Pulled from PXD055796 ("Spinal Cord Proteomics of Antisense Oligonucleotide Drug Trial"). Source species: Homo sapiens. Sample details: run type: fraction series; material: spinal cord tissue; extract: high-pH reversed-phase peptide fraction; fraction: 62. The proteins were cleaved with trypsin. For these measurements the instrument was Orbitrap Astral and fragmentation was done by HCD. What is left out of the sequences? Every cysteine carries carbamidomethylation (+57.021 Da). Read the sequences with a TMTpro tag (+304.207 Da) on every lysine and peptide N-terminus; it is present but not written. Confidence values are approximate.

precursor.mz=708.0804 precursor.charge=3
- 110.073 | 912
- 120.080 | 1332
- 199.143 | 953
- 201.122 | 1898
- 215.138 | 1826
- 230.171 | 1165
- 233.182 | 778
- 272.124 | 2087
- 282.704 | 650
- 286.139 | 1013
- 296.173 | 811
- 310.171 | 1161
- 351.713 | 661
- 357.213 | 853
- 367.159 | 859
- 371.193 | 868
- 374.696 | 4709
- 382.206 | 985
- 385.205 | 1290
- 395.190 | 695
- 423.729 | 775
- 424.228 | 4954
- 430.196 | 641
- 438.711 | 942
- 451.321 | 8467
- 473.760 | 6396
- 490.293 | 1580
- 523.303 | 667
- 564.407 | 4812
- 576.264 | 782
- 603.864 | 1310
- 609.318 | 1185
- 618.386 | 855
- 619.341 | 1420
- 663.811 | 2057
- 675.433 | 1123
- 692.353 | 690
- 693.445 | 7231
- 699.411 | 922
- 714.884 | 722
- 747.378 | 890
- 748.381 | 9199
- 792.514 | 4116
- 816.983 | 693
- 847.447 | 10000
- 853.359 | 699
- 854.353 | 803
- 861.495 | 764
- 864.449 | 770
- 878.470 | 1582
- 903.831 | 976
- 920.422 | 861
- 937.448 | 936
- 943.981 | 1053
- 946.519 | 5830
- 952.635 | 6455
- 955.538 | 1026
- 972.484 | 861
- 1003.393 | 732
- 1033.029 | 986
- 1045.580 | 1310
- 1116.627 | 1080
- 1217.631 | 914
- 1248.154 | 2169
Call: NAEEVVVGDLVEIK (near certain, 99%)
Molecular formula: C82[13C]14H162N18[15N]4O30 | Share of listed intensity explained: 50% | Protein match: Sodium/potassium-transporting ATPase subunit alpha-3 (ATP1A3, P13637) | Position in protein: 171-184 | Species: Homo sapiens | Specificity: one end was not made by the enzyme
Fragment matches: 451.321 [y1], 564.407 [y2], 282.704 [y2^2], 693.445 [y3], 792.514 [y4], 816.983 [y12^2], 490.293 [b2], 619.341 [b3], 748.381 [b4], 847.447 [b5], 946.519 [b6], 1045.580 [b7], 1217.631 [b9], 675.433 [y3-H2O], 199.143 [int(VV)], 272.124 [int(VGD)], 286.139 [int(GDL)], 371.193 [int(VVGD)], 385.205 [int(VGDL)]